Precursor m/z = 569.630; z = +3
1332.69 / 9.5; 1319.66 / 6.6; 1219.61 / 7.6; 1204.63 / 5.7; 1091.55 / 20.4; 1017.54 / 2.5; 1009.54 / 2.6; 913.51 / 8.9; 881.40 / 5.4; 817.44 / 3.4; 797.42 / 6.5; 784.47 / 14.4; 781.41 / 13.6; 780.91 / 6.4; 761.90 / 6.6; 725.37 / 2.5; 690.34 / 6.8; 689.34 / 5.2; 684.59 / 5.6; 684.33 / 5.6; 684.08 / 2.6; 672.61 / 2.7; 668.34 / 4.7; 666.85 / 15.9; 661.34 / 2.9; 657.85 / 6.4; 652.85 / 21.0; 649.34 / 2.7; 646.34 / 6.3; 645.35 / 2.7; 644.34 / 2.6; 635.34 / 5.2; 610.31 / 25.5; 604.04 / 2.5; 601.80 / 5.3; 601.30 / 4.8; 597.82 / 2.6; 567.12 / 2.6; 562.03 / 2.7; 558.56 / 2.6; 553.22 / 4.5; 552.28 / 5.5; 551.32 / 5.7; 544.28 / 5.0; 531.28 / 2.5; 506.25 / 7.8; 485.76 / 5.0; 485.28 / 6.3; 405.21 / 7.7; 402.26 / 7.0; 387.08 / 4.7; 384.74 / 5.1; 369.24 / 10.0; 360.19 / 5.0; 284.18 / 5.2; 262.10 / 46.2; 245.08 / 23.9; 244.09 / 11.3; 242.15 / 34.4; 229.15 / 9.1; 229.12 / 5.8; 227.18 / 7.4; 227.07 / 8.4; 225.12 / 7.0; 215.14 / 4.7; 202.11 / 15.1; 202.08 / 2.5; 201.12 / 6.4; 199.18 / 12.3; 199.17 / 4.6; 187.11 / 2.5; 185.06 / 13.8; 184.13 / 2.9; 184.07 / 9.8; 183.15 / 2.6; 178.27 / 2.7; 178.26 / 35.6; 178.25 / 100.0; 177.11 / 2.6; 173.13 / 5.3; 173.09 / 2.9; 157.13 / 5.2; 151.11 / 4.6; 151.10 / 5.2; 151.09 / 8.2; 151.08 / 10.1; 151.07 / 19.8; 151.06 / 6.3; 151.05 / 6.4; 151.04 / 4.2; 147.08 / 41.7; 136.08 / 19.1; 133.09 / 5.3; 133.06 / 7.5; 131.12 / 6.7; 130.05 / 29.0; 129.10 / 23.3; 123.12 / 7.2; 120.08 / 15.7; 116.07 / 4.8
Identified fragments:
- 147.08: y1 +Q
- 262.10: y2 +D
- 242.15: b2 +IQ
- 405.21: b3 +Y
- 552.28: b4 +F
- 689.34: b5 +H
- 817.44: b6 +K
- 1017.54: b8 +TV
- 1219.61: b10 +SD
- 610.31: b10++
- 1332.69: b11 +L
- 666.85: b11++
- 780.91: b13++ +ID
- 130.05: y1-NH3
- 244.09: y2-H2O
- 245.08: y2-NH3
- 225.12: b2-NH3
- 544.28: b9-NH3++
- 601.30: b10-H2O++
- 657.85: b11-H2O++
- 120.08: immonium F
- 136.08: immonium Y
- 601.80: b10-H2O++ 13C
Match: IQYFHKTVSDLIDQ
How sure: near certain, 99%
Lower-ranked matches: -
Modified residues: none | Theoretical neutral mass: 1705.8675 Da | Intensity explained: 35% | Cleavages seen: 10 of 13 | From protein: Eukaryotic translation initiation factor 3 subunit L (EIF3L, Q9Y262) | Protein positions: 56-69 | Measured neutral mass: 1705.868 Da | Order not shown by the fragments: I1-Q2, T7-V8, S9-D10

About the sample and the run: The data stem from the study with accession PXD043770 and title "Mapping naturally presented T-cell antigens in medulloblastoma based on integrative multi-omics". Origin (species): Homo sapiens. Sample conditions: material: brain tumor tissue; clinical group: medulloblastoma; extract: HLA class II immunoprecipitation (Tü39 and L243). No protease was added before measurement. Fragmentation was carried out by HCD, with Orbitrap Fusion Lumos as the instrument.